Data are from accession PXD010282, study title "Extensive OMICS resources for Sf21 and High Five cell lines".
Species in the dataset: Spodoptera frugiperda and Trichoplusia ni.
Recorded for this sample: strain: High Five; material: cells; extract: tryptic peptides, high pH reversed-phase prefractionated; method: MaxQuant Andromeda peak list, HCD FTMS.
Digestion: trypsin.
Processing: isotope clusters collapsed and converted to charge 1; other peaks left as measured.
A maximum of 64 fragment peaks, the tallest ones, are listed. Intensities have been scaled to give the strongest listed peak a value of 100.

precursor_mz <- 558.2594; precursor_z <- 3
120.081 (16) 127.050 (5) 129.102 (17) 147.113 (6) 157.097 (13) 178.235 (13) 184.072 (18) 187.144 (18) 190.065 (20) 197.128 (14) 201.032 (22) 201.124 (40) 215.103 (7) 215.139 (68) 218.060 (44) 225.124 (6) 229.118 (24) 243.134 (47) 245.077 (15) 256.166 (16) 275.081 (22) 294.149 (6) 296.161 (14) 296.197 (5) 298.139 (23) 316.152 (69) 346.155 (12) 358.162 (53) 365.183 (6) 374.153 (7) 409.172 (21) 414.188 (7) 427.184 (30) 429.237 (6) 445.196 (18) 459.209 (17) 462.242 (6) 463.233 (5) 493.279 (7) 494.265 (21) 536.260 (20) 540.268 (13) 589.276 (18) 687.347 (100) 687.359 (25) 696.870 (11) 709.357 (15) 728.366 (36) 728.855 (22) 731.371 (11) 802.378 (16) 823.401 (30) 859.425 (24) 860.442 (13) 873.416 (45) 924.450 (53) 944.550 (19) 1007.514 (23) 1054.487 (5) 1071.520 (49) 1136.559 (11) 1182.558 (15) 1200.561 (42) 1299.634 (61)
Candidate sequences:
1. GC[+57.0215]GVVEFTNSEAM[+15.9949]KK - almost certain
Modified residues: carbamidomethylation on C2 and oxidation on M13
Chemical formula: C69H113N19O25S2
Monoisotopic mass: 1671.7596 Da
Intensity explained: 36%
Backbone bonds with an ion: 10 of 14
Protein match: Myelin expression factor 2 isoform X1 (LOC113503358, A0A7E5WK18)
Protein positions: 107-121
Neutral mass: 1671.756 Da
Peak identities: 1299.634 (y(11)), 924.450 (y(8)), 1071.520 (y(9)), 218.060 (b(2)), 1200.561 (y(10)), 728.366 (y(13)++), 823.401 (y(7)), 1007.514 (y(9)-CH4SO), 275.081 (b(3)), 190.065 (a(2)), 536.260 (y(9)++), 129.102 (y(1)-H2O), 256.166 (internal-GVV), 120.081 (immonium F), 709.357 (y(6)), 1182.558 (y(10)-H2O), 346.155 (a(4)), 1136.559 (y(10)-CH4SO), 374.153 (b(4)), 493.279 (y(4)), 147.113 (y(1)), 1054.487 (y(9)-NH3)